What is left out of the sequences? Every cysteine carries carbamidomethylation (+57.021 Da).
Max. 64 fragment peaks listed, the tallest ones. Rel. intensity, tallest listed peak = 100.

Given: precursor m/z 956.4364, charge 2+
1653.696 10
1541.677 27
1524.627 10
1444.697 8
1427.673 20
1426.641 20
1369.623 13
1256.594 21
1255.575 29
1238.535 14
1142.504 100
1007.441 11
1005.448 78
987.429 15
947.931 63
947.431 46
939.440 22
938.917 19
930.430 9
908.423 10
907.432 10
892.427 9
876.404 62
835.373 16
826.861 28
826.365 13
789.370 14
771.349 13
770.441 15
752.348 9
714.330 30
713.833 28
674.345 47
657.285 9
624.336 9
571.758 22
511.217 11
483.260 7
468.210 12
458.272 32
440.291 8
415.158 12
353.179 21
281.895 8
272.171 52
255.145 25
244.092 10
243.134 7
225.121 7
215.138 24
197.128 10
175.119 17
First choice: EIQN(+0.98)GNLHESDSESVPR
Assignment confidence: very strong
Modified residues: deamidation on N4 | Precursor mass error: -1.2 ppm | Explained intensity: 83% | Bonds covered: 13 of 16 | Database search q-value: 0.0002 | Residues whose order the peaks leave open: E1-I2, S12-E13, S14-V15
Marked peaks: y1 (175.119) | internal VP (197.128) | a2 (215.138) | b2-H2O (225.121) | b2 (243.134) | internal QN(+0.98) (244.092) | y2-NH3 (255.145) | y2 (272.171) | b3-H2O (353.179) | internal QN(+0.98)GN (415.158) | y4 (458.272) | b4-H2O (468.210) | y10^2 (571.758) | b6 (657.285) | y6 (674.345) | y13^2 (713.833) | y13^2 isotope (714.330) | b7-H2O (752.348) | y14^2 (771.349) | y7 (789.370) | y15-H2O^2 (826.365) | y15-NH3^2 (826.861) | y15^2 (835.373) | y8 (876.404) | b8 (907.432) | precursor-H2O^2 (947.431) | precursor-NH3^2 (947.931) | y9-H2O (987.429) | y9 (1005.448) | y10 (1142.504) | b11 (1238.535) | y11 (1255.575) | y12 (1369.623) | y13 (1426.641) | b14-NH3 (1524.627) | y14 (1541.677)

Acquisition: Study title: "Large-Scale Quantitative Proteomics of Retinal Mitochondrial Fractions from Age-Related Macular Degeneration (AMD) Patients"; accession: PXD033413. Taxonomy: Homo sapiens. Enzyme: trypsin. Note that the instrument was Orbitrap Fusion Lumos.